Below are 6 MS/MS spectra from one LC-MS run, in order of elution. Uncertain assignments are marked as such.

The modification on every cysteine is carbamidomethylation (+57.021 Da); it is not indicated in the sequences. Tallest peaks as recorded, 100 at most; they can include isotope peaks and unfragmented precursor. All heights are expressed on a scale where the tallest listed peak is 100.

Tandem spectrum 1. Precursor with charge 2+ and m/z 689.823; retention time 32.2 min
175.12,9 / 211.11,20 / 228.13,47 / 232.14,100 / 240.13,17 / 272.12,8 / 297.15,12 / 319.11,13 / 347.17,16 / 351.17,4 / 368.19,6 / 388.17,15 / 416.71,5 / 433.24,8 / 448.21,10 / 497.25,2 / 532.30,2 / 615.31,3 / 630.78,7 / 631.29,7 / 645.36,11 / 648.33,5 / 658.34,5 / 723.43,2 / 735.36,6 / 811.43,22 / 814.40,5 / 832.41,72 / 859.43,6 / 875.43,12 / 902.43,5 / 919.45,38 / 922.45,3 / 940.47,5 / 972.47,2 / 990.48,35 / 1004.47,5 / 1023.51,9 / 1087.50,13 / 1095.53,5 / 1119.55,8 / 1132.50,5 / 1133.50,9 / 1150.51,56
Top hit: VQCLWCLGDAR as its M+1 isotope - 55%
Assigned peaks: 175.12 [y1], 990.48 [y8], 1150.51 [y9], 228.13 [b2], 388.17 [b3], 1132.50 [b9], 972.47 [y8-18], 1133.50 [y9-17], 630.78 [y10-18(2+)], 211.11 [b2-17], 631.29 [y10-18(2+) iso1]

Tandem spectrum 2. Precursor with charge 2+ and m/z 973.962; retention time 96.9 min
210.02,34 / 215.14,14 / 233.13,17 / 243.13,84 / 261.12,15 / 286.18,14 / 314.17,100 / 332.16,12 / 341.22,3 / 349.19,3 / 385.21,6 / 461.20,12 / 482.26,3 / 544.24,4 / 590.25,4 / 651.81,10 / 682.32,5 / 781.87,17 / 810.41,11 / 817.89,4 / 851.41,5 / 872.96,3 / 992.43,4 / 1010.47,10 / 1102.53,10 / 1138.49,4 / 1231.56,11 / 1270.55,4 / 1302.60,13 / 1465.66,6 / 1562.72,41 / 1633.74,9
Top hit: (fo)-TLAAPYAEEYKEQMFK - 80%
Assigned peaks: 682.32 [y5], 810.41 [y6], 1102.53 [y8], 1231.56 [y9], 1302.60 [y10], 651.81 [y10(2+)], 1465.66 [y11], 1562.72 [y12], 781.87 [y12(2+)], 1633.74 [y13], 243.13 [b2], 314.17 [b3], 385.21 [b4], 482.26 [b5], 215.14 [a2], 286.18 [a3], 233.13 [internal PY-28], 261.12 [internal PY], 332.16 [internal APY], 461.20 [internal PYAE]

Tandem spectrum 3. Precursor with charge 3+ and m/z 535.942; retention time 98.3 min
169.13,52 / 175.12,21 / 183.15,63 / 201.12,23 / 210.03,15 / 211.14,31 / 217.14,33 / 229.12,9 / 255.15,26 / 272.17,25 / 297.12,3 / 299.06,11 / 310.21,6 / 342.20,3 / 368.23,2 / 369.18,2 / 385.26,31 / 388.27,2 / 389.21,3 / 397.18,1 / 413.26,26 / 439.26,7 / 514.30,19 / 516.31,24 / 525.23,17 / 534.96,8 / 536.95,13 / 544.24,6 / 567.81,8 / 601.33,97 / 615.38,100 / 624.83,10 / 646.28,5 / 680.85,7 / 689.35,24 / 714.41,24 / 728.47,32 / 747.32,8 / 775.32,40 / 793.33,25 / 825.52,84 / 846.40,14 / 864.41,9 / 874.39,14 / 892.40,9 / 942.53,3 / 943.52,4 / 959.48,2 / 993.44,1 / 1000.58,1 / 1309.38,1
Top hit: EVENAVEVISEIPR with a sodium ion in place of a proton (+21.982 Da); the site is not settled - 90%
Assigned peaks: 175.12 [y1], 272.17 [y2], 385.26 [y3], 514.30 [y4], 601.33 [y5], 714.41 [y6], 567.81 [y10(2+)], 624.83 [y11(2+)], 689.35 [y12(2+)], 229.12 [b2], 793.33 [b7], 892.40 [b8], 255.15 [y2-17], 368.23 [y3-17], 680.85 [y12-17(2+)], 525.23 [b5-18], 775.32 [b7-18], 874.39 [b8-18], 201.12 [a2], 864.41 [a8], 183.15 [internal IP-28], 211.14 [internal IP]

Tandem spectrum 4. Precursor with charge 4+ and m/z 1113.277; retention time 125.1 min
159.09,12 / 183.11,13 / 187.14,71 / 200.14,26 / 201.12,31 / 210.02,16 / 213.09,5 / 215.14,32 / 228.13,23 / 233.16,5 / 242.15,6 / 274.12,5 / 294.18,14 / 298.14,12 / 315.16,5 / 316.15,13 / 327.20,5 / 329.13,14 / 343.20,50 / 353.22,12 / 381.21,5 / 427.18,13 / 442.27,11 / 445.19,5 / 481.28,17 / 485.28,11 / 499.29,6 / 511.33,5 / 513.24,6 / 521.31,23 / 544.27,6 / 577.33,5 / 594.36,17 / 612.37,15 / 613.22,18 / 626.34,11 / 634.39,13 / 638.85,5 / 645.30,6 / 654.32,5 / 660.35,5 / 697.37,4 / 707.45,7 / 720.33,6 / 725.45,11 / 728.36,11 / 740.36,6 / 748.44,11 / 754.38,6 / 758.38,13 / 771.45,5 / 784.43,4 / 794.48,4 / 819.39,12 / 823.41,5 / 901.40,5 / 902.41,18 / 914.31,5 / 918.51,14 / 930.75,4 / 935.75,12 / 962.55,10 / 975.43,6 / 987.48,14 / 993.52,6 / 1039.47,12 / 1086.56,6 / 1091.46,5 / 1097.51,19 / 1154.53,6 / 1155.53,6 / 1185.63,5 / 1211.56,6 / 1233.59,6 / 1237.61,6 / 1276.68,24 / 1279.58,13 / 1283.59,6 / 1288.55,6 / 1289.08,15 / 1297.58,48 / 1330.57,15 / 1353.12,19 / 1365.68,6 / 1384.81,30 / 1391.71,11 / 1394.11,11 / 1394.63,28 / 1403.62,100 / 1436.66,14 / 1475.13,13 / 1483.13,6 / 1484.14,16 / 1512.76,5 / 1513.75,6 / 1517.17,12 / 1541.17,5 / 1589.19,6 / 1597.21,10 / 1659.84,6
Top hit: TIQVGLISWGTVNLCPDGN(deam)NDVQQESDDDSRDFHINLFK as its M+2 isotope - 55% / TIQVGLISWGTVNLCPDGNN(deam)DVQQESDDDSRDFHINLFK as its M+2 isotope - 20% / TIQVGLISWGTVNLCPDGNNDVQ(deam)QESDDDSRDFHINLFK as its M+2 isotope - 5% / TIQVGLISWGTVNLCPDGNNDVQQ(deam)ESDDDSRDFHINLFK as its M+2 isotope - 5%
Assigned peaks (best match): 294.18 [y2], 521.31 [y4], 634.39 [y5], 771.45 [y6], 918.51 [y7], 1276.68 [y10], 638.85 [y10(2+)], 1391.71 [y11], 1154.53 [y19(2+)], 1211.56 [y20(2+)], 1297.58 [y22(2+)], 1403.62 [y24(2+)], 1597.21 [y27(2+)], 1279.58 [y33(3+)], 215.14 [b2], 343.20 [b3], 442.27 [b4], 499.29 [b5], 612.37 [b6], 725.45 [b7], 1288.55 [y22-18(2+)], 1289.08 [y22-17(2+)], 1394.63 [y24-18(2+)], 1475.13 [y25-17(2+)], 481.28 [b5-18], 594.36 [b6-18], 707.45 [b7-18], 794.48 [b8-18], 187.14 [a2], 183.11 [internal IS-18], 200.14 [internal QV-28], 201.12 [internal IS], 213.09 [internal PD], 228.13 [internal QV], 242.15 [internal IQ], 274.12 [internal SW], 315.16 [internal TVN], 327.20 [internal VNL], 513.24 [internal DFHI], 159.09 [immonium W]

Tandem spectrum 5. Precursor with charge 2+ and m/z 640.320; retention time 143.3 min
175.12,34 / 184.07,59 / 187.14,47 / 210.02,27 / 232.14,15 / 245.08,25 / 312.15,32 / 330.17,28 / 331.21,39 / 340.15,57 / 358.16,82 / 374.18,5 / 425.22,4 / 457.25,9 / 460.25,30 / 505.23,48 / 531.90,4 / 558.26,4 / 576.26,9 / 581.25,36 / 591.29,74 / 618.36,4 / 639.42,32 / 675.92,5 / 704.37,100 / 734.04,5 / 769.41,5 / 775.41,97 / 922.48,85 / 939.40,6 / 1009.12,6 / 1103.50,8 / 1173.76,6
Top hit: (fo)-ESLFAIMEVGR - 85%
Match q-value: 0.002
Assigned peaks: 175.12 [y1], 232.14 [y2], 331.21 [y3], 460.25 [y4], 591.29 [y5], 704.37 [y6], 775.41 [y7], 922.48 [y8], 245.08 [b2], 358.16 [b3], 505.23 [b4], 576.26 [b5], 340.15 [b3-18], 558.26 [b5-18], 330.17 [a3], 374.18 [internal IME]

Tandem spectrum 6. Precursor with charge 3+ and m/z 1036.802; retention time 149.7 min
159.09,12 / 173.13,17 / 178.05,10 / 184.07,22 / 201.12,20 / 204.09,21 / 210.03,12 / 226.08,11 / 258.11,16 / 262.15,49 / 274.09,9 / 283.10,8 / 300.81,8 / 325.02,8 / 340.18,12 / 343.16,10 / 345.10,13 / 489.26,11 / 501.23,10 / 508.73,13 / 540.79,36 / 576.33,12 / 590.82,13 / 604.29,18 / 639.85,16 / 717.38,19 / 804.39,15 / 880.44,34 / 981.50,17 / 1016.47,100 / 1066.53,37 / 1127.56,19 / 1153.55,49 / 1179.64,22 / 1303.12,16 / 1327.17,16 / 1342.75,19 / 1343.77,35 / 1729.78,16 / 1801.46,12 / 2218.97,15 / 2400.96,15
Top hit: AADYSYVLM(ox)FTVSDENMSWYLDDNIK as its M+2 isotope - 55% / AADYSYVLMFTVSDENM(ox)SWYLDDNIK as its M+2 isotope - 30%
Localization is not certain.
Assigned peaks (best match): 489.26 [y4], 604.29 [y5], 717.38 [y6], 880.44 [y7], 1066.53 [y8], 1153.55 [y9], 258.11 [b3], 343.16 [internal DNI], 345.10 [internal DDN], 159.09 [immonium W]

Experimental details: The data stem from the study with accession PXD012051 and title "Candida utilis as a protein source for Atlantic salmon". Species: Salmo salar. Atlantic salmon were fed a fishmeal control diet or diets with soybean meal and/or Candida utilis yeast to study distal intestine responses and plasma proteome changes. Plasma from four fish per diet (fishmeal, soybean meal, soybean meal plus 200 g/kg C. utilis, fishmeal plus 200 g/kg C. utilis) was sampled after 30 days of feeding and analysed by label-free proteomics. Experimental condition: material: blood plasma. The peptides come from proteins digested with trypsin. The instrument was Q Exactive.